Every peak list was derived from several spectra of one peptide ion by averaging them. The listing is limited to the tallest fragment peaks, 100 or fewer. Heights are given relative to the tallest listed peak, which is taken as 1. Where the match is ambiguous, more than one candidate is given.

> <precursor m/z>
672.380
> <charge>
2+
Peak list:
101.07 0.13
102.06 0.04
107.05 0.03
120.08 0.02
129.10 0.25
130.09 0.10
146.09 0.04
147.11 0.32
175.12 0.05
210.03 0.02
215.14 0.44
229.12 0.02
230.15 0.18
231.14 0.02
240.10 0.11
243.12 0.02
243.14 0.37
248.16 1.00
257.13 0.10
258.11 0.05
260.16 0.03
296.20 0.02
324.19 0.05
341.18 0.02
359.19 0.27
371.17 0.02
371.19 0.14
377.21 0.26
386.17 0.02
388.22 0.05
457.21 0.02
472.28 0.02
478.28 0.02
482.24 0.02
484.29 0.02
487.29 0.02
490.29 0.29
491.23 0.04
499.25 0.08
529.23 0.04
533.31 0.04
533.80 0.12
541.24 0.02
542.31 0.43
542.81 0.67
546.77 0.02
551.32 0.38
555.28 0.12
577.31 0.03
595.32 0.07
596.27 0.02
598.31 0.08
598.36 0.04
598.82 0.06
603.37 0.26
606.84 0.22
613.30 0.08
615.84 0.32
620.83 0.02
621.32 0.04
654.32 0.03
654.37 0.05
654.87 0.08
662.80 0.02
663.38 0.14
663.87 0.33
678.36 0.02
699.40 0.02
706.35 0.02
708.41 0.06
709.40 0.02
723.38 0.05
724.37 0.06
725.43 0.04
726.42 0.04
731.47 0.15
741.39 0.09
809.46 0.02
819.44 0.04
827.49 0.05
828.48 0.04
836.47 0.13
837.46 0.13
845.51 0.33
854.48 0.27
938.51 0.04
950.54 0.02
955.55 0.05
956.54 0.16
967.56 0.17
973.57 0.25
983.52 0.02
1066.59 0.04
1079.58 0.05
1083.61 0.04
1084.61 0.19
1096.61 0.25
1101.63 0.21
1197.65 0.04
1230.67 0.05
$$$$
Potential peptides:
1. LEQQNKLLETK | confident
Mods: none | Elemental formula: C58H102N16O20 | Stretches of unproven order: none
Ions assigned: imm(Q) 101.07 | imm(E) 102.06 | y1-H2O 129.10 | y1-NH3 130.09 | y1 147.11 | a2 215.14 | y2-H2O 230.15 | y2-NH3 231.14 | EQ-H2O internal 240.10 | b2 243.14 | y2 248.16 | QQ internal 257.13 | EQ internal 258.11 | y3-H2O 359.19 | QQN internal 371.17 | b3 371.19 | y3 377.21 | EQQ internal 386.17 | y4-H2O 472.28 | y8-H2O(2+) 478.28 | b8(2+) 484.29 | y8(2+) 487.29 | y4 490.29 | b4 499.25 | y9-H2O(2+) 542.31 | y9-NH3(2+) 542.81 | y9(2+) 551.32 | b5-NH3 596.27 | y5 603.37 | y10-H2O(2+) 606.84 | b5 613.30 | y10(2+) 615.84 | precursor-H2O(2+) 663.38 | precursor-NH3(2+) 663.87 | b6-H2O 723.38 | b6-NH3 724.37 | y6 731.47 | b6 741.39 | y7-NH3 828.48 | b7-H2O 836.47 | b7-NH3 837.46 | y7 845.51 | b7 854.48 | b8-NH3 950.54 | y8-NH3 956.54 | b8 967.56 | y8 973.57 | b9-NH3 1079.58 | y9-H2O 1083.61 | y9-NH3 1084.61 | b9 1096.61 | y9 1101.63 | b10 1197.65 | y10 1230.67

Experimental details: Sample origin: Homo sapiens. Acquired with HCD fragmentation.